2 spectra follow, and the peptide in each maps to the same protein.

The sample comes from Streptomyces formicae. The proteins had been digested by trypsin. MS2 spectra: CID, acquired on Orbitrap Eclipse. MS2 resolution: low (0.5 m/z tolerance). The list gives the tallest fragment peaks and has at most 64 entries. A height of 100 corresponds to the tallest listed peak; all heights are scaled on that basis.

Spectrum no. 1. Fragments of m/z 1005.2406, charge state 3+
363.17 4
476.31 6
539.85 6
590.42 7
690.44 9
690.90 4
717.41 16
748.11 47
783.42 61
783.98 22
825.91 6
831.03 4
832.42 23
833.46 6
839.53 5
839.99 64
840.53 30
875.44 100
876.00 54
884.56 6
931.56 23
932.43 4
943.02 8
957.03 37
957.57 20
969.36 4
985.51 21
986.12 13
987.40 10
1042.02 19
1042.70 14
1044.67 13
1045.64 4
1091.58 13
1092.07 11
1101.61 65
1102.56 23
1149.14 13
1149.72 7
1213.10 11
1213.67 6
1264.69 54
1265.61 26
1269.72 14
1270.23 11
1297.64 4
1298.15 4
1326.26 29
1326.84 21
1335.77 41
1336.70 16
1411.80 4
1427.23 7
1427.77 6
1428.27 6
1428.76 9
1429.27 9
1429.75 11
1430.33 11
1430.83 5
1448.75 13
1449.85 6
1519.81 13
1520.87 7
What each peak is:
y3 +STR 363.17
y4 +I 476.31
y6 +QI 717.41
y7 +D 832.42
y8 +V 931.56
y9 +L 1044.67
y10 +G 1101.61
y11 +Y 1264.69
y12 +A 1335.77
y13 +L 1448.75
y14 +A 1519.81
y21++ 1297.64
b4++ 539.85
b5++ +T 590.42
b7++ +AE 690.44
b8++ +D 748.11
b9++ +A 783.42
b10++ +L 839.99
b11++ +A 875.44
b12++ +Y 957.03
b13++ +G 985.51
b14++ +L 1042.02
b15++ +V 1091.58
b16++ +D 1149.14
b17++ +Q 1213.10
b18++ +I 1269.72
b19++ +I 1326.26
y7 M+1 833.46
y8 M+1 932.43
y9 M+1 1045.64
y10 M+1 1102.56
y11 M+1 1265.61
y12 M+1 1336.70
y13 M+1 1449.85
y14 M+1 1520.87
Peptide call: (tmtpro)-DK(tmtpro)ILTAEDALAYGLVDQIISTR
Certainty: 99%

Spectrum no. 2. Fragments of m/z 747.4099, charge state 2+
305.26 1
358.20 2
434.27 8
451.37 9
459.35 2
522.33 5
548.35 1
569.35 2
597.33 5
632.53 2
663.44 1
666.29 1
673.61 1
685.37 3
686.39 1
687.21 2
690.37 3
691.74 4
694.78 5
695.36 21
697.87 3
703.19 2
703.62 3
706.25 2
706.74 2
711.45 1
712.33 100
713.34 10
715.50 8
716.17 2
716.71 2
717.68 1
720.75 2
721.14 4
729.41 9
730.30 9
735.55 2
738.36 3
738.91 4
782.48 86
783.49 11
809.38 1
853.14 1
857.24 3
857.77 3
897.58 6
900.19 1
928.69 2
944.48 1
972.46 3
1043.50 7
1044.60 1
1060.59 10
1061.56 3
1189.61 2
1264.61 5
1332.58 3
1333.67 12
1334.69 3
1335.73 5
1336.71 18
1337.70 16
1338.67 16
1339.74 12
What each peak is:
y1 +K(tmtpro) 451.37
y2 +A 522.33
y3 +Y 685.37
y4 +P 782.48
y5 +D 897.58
y6 +Y 1060.59
b1 +(tmtpro)-E 434.27
b2 +Y 597.33
b3 +D 712.33
b4 +P 809.38
b5 +Y 972.46
b3-NH3 695.36
a2 569.35
p-H2O++ 738.36
y3 M+1 686.39
b3 M+1 713.34
y4 M+1 783.49
y6 M+1 1061.56
Peptide call: (tmtpro)-EYDPYAK(tmtpro)
Certainty: 99%

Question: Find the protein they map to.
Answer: ATP-dependent Clp protease proteolytic subunit (clpP, A0A291Q7T0).

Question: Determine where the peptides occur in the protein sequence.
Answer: EYDPYAK (49-55), DKILTAEDALAYGLVDQIISTR (205-226).

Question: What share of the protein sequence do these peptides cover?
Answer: 29 of 234 residues; coverage 12%.